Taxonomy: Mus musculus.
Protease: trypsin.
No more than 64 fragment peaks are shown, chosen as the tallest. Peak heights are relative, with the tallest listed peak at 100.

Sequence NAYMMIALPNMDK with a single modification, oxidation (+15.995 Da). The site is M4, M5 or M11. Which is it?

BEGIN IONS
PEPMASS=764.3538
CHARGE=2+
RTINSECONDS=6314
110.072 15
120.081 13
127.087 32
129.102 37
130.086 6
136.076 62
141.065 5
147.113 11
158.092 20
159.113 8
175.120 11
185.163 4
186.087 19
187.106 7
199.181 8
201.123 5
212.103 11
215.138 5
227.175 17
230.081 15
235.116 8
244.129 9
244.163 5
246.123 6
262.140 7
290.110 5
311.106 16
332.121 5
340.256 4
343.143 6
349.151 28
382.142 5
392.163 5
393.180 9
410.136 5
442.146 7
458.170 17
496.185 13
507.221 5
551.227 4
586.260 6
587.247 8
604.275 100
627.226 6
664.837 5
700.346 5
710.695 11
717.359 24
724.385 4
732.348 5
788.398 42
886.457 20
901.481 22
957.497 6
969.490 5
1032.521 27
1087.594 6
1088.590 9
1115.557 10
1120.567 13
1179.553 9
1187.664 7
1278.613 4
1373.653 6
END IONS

A modification at M4 accounts for b(4) at 496.185 and y(9) at 1032.521, whereas one at M5 does not. Putting the modification on M4 matches y(5) at 604.275, y(7) at 788.398 and y(9) at 1032.521; putting it on M11 does not. The modification resides on M4; written in full, NAYM(+15.99)MIALPNMDK.

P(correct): 0.99
Matched peaks: 147.11 = y(1); 262.14 = y(2); 393.18 = y(3); 507.22 = y(4); 604.28 = y(5); 717.36 = y(6); 788.40 = y(7); 901.48 = y(8); 1032.52 = y(9); 1179.55 = y(10); 186.09 = b(2); 349.15 = b(3); 496.19 = b(4); 627.23 = b(5); 129.10 = y(1)-18; 130.09 = y(1)-17; 244.13 = y(2)-18; 586.26 = y(5)-18; 587.25 = y(5)-17; 1115.56 = y(10)-64; 1278.61 = y(11)-64; 332.12 = b(3)-17; 158.09 = a(2); 212.10 = internal PN; 311.11 = internal YM(+15.99); 343.14 = internal PNM; 382.14 = internal AYM(+15.99); 442.15 = internal YM(+15.99)M; 458.17 = internal PNMD; 136.08 = Y immonium